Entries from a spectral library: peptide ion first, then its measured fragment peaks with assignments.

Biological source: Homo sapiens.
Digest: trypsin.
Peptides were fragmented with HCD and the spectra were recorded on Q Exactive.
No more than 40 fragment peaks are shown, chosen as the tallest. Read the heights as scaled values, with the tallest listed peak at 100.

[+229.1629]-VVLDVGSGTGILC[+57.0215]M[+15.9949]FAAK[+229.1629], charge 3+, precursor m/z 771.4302
{120.081, 20} <F immonium>
{136.076, 15}
{175.119, 17}
{230.170, 100} <cleaved tag>
{248.181, 27}
{285.119, 9}
{301.244, 12} <a1>
{308.074, 11} <internal C[+57.0215]M[+15.9949]>
{329.239, 30} <b1>
{343.254, 17}
{376.276, 80} <y1>
{401.288, 15}
{428.307, 18} <b2>
{447.313, 57} <y2>
{469.777, 10}
{511.298, 14}
{518.350, 50} <y3>
{520.304, 11}
{523.344, 14}
{541.392, 16} <b3>
{548.813, 19}
{576.266, 10}
{591.334, 15}
{656.419, 79} <b4>
{665.419, 42} <y4>
{748.459, 15} <y5-CH4SO>
{755.487, 36} <b5>
{784.477, 9}
{812.511, 25} <b6>
{899.542, 13} <b7>
{908.487, 23} <y6-CH4SO>
{972.486, 9} <y6>
{1021.569, 14} <y7-CH4SO>
{1057.611, 9} <b9>
{1096.623, 12} <b10-H2O>
{1114.630, 39} <b10>
{1141.631, 10}
{1227.722, 13} <b11>
{1384.780, 11}
{1385.758, 12}
Conf.: secure, 99%